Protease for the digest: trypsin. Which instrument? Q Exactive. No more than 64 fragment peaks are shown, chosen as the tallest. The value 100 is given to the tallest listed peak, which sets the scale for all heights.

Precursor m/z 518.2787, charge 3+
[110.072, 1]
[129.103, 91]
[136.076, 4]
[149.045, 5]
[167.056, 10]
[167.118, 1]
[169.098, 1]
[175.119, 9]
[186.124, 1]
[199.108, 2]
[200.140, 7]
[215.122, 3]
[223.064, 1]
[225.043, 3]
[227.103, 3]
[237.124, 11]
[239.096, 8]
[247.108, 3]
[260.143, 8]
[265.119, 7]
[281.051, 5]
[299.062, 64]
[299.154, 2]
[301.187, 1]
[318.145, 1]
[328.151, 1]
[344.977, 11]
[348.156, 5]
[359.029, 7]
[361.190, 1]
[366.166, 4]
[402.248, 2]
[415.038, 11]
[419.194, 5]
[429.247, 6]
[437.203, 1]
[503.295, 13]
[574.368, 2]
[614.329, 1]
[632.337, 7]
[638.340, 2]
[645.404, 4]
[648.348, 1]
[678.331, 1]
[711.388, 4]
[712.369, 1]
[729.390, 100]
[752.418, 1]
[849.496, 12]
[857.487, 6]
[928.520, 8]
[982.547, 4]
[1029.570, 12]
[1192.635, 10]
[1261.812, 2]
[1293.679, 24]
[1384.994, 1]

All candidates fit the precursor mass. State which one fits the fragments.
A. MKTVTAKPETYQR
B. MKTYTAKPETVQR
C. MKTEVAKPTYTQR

MKTYTAKPETVQR, candidate B.

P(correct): 99%
Fragment ions:
  136.076 Imm-Y
  175.119 y1+
  199.108 internal PE-CO
  200.140 internal AK
  227.103 internal PE
  237.124 internal TY-CO
  247.108 internal TY-H2O
  260.143 b2+
  265.119 internal TY
  301.187 internal TAK
  328.151 internal PET
  348.156 internal TYT-H2O
  361.190 b3+
  366.166 internal TYT
  402.248 y3+
  429.247 y7++
  437.203 internal TYTA
  503.295 y4+
  614.329 y5-H2O+
  632.337 y5+
  638.340 y11-H2O++
  678.331 b6-H2O+
  711.388 y12++
  712.369 y6-NH3+
  729.390 y6+
  857.487 y7+
  928.520 y8+
  1029.570 y9+
  1192.635 y10+
  1293.679 y11+